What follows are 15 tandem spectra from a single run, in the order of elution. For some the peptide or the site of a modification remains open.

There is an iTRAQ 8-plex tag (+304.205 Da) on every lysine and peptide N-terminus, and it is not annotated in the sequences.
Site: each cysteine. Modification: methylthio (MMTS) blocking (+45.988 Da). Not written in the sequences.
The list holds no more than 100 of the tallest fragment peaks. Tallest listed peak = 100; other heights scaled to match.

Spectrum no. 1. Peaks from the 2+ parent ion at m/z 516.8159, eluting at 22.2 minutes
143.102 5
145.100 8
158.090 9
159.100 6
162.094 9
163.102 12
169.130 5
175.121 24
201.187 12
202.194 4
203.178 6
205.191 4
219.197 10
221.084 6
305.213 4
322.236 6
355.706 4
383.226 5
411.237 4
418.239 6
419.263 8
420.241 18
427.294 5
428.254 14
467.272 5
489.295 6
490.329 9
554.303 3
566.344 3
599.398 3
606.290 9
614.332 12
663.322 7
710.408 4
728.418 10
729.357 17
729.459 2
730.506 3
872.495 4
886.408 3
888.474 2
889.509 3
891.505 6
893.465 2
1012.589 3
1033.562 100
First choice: no peptide assigned

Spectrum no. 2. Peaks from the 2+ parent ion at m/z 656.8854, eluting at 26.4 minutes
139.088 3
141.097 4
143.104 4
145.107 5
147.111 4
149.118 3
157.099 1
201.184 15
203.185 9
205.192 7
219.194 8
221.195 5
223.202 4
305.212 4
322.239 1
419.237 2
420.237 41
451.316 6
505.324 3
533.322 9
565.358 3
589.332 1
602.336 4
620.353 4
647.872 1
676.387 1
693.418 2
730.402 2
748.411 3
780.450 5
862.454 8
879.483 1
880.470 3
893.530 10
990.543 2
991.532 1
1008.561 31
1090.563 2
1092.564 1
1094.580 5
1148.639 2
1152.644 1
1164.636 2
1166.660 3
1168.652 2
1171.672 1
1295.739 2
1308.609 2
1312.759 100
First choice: DLTNGGK - 15%; else DLTGNGK - 10%; else DLTGGNK - 5%
Identified fragments for the leading candidate:
305.212 → intact tag
420.237 → b1
451.316 → y1
505.324 → a2
533.322 → b2
565.358 → y3
730.402 → b4-H2O
748.411 → b4
780.450 → y5
862.454 → b6
893.530 → y6
1312.759 → p

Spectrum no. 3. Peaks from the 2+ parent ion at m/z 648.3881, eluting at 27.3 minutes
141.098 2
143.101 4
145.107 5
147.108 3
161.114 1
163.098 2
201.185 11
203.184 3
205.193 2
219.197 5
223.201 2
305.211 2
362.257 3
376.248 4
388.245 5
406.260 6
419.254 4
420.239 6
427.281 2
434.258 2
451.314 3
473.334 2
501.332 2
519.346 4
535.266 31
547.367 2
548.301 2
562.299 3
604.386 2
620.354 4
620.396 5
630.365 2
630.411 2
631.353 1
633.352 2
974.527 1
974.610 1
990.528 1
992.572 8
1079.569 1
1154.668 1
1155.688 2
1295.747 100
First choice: unidentified

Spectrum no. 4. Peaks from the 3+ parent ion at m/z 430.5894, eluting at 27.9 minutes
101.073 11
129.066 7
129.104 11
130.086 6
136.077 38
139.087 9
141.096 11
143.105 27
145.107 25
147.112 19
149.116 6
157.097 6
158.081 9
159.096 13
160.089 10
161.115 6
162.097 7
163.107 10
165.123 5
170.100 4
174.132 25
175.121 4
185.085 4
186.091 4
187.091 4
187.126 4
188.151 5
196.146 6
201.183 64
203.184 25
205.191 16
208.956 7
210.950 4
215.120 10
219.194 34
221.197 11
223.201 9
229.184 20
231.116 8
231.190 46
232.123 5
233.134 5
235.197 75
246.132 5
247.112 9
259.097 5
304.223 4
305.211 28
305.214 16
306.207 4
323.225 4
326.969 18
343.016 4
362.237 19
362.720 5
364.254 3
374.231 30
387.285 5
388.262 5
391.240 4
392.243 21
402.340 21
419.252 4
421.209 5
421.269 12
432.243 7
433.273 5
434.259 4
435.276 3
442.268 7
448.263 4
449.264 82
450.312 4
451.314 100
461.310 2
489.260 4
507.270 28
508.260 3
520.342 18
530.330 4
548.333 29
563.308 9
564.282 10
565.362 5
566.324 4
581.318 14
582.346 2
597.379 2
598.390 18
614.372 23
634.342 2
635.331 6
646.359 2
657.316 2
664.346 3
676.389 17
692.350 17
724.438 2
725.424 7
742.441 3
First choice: unknown

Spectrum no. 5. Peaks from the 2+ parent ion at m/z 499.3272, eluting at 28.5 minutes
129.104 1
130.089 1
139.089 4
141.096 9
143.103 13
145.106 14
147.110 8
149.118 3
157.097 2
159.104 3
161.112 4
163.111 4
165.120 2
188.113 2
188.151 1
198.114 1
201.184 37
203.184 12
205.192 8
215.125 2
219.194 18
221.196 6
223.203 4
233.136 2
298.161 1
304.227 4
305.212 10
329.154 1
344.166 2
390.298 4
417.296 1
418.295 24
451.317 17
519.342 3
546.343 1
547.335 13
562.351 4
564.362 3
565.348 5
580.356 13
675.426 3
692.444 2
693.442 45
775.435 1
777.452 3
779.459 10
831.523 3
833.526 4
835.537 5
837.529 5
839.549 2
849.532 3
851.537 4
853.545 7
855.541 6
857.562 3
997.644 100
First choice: unassigned

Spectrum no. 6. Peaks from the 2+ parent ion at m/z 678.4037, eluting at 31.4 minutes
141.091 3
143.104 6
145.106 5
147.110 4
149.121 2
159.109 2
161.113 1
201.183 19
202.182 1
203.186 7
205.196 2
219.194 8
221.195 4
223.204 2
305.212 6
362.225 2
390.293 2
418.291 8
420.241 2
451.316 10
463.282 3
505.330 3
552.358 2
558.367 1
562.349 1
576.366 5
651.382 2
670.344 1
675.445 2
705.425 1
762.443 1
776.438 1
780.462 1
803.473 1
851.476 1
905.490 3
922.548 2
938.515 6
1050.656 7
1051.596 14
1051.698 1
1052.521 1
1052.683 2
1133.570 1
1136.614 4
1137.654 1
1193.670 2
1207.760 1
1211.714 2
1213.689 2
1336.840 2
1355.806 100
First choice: LSAEAEK - 65%
Identified fragments:
305.212 → intact tag
418.291 → b1
451.316 → y1
505.330 → b2
562.349 → y2-H2O
576.366 → b3
762.443 → y4-H2O
776.438 → b5
851.476 → y5
905.490 → b6
938.515 → y6
1355.806 → p

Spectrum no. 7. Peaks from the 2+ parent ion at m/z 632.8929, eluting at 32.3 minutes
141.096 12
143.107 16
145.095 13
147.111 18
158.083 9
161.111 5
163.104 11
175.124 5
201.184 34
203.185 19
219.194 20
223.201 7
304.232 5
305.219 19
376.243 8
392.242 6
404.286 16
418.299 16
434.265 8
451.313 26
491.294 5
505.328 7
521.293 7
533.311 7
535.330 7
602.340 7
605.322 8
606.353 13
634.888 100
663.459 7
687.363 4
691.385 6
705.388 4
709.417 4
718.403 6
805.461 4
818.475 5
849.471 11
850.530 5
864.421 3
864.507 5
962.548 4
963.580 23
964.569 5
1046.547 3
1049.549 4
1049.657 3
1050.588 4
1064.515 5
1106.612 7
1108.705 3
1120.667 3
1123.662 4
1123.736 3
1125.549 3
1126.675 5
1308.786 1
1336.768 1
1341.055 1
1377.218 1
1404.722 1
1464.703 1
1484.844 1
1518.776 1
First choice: not identified

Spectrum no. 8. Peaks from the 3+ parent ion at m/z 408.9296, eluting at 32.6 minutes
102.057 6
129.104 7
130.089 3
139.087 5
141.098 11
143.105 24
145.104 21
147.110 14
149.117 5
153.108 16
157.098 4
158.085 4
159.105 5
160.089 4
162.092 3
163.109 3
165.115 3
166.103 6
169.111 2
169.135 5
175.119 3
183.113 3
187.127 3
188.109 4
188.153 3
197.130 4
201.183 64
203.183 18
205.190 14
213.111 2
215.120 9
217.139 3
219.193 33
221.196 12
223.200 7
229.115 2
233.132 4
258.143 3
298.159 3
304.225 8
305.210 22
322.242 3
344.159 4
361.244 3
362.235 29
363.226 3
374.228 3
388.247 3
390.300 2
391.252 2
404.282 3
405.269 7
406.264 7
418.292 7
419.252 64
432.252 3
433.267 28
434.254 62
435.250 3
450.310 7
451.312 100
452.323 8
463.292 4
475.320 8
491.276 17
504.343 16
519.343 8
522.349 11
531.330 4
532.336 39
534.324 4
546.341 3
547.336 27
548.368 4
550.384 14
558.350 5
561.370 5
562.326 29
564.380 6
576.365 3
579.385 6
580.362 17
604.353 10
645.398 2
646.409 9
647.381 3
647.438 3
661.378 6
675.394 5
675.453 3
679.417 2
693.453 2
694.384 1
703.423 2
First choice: no reliable match

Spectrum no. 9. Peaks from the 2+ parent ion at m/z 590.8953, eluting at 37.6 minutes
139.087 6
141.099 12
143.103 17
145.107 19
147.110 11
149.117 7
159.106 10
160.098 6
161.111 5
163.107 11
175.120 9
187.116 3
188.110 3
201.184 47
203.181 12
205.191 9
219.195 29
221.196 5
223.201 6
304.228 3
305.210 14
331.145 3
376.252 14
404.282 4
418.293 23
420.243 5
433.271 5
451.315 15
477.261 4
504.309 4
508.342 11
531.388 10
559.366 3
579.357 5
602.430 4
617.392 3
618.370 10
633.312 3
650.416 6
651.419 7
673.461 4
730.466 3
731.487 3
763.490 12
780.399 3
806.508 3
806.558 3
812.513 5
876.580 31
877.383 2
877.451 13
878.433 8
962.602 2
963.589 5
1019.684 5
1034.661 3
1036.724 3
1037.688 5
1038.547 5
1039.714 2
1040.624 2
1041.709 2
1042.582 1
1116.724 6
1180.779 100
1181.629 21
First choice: no reliable match

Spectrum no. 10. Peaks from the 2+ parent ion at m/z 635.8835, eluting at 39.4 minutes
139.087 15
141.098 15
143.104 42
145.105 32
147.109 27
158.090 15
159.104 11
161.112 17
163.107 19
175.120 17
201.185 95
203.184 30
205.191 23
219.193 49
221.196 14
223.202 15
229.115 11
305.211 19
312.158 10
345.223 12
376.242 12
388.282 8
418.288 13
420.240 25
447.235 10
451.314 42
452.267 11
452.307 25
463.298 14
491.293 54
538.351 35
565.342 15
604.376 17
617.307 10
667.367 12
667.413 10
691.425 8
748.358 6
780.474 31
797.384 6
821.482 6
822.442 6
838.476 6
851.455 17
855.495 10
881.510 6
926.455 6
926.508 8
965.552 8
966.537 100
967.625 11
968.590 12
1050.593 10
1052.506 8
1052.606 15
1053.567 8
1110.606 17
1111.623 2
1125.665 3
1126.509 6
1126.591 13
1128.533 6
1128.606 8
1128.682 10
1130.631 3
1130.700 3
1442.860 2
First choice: unknown

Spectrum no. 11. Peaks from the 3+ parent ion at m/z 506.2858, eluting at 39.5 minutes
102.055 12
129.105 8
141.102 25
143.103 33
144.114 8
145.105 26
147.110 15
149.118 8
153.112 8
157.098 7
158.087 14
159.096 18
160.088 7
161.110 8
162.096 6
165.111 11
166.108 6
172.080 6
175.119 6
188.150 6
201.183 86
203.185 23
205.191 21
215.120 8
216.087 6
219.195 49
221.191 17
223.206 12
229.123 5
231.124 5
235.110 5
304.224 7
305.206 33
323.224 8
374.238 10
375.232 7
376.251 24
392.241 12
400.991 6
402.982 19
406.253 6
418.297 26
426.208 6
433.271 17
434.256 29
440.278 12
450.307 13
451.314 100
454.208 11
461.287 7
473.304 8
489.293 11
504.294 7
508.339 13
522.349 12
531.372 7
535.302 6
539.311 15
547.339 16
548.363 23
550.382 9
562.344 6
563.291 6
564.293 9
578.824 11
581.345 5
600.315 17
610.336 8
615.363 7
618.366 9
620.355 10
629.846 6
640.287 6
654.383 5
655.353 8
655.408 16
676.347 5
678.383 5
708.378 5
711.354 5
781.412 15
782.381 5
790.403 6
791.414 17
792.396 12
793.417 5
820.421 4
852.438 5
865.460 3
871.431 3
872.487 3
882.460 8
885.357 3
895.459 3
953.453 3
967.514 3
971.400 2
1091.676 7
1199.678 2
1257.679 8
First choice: no peptide assigned

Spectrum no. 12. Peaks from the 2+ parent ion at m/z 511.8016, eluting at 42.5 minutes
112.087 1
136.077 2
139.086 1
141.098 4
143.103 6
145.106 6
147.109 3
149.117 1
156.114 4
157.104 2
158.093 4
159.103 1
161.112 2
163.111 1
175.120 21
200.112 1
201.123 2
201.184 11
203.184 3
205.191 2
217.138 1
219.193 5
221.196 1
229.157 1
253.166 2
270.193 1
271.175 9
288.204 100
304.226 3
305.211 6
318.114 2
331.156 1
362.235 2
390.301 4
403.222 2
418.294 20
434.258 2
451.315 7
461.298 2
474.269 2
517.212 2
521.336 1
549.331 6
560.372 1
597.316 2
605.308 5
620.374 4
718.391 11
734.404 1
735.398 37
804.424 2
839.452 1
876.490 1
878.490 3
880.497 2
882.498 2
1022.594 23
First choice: no confident match

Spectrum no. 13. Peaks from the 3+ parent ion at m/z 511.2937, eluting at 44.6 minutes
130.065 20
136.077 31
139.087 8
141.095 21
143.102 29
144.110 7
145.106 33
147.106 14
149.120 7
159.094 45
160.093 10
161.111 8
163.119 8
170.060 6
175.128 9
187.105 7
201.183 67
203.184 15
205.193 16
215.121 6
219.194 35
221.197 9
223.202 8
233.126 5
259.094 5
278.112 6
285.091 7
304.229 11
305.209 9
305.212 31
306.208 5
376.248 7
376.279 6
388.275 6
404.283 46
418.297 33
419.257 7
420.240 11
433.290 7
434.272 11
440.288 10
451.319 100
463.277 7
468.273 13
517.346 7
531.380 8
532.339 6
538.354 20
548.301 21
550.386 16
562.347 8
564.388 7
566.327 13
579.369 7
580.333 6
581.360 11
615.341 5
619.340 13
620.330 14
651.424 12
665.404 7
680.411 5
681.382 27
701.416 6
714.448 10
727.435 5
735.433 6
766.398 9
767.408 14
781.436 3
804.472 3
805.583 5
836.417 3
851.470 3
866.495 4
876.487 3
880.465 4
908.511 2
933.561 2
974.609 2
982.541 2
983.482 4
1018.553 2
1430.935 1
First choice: no reliable match

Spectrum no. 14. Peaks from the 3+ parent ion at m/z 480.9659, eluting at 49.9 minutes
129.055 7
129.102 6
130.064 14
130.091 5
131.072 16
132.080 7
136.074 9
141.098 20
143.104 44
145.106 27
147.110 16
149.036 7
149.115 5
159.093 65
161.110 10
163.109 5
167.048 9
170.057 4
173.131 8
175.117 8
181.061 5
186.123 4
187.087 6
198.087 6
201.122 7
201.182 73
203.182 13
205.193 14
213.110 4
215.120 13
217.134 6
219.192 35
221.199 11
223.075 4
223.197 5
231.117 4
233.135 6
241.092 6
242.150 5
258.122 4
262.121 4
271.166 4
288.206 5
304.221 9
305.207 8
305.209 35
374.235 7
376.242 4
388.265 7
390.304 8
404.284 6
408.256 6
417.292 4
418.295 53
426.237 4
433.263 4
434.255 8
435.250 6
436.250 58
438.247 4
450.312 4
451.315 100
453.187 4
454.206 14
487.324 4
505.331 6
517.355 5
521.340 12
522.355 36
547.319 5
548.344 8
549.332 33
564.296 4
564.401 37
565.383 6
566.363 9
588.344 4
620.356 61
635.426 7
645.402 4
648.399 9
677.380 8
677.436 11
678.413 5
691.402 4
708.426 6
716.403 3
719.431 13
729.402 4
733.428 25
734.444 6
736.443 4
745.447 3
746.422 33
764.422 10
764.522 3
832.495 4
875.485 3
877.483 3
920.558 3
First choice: unknown

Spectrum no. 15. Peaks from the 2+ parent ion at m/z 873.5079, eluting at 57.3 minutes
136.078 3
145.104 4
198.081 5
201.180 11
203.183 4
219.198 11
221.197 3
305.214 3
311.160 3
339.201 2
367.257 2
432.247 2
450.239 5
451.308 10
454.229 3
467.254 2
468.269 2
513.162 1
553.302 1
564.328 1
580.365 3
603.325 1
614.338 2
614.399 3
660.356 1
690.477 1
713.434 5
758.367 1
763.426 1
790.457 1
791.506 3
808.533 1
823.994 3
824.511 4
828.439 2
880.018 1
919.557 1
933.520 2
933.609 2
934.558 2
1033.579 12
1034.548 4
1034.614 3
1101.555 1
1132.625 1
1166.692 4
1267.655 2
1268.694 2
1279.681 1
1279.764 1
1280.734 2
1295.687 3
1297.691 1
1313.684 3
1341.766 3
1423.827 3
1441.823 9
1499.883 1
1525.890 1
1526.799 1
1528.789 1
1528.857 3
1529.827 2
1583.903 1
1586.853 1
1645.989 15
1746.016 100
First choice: unassigned

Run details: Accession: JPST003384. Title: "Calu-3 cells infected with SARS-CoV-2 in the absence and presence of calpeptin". This sample is of Homo sapiens origin. The study examines how the proteome of the human lung adenocarcinoma cell line Calu-3 changes on SARS-CoV-2 infection. Infection was done with and without calpeptin, a cysteine protease inhibitor that acts on the viral protease Mpro and on host cathepsin L and calpain. Each sample was fractionated, apparently by cation exchange, and the fractions were analysed by LC-MS/MS. Cell lysate proteins digested and fractionated (apparently cation exchange, CEX fractions); 85 min LC gradient on a TripleTOF 5600. Experimental condition: strain: Calu-3; material: cells. The protease used was trypsin. MS used: TripleTOF 5600.